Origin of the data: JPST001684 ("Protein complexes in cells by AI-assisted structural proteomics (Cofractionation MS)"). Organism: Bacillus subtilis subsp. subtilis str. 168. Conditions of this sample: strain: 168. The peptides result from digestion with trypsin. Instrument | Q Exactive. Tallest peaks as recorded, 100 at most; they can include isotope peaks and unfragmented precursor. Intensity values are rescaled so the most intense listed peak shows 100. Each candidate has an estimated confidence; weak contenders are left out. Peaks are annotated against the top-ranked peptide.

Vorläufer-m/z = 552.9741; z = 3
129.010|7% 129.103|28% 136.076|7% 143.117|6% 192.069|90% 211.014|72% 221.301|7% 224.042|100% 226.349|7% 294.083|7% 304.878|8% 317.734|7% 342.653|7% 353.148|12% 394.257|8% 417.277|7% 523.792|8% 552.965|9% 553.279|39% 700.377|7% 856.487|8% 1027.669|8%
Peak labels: y5 = 700.38, b9 = 856.49, y1-H2O = 129.10, Y immonium = 136.08
Candidate sequences:
- KTVTNGAALTAYYRK [tentative, 60%]
Precursor neutral mass: 1655.900 Da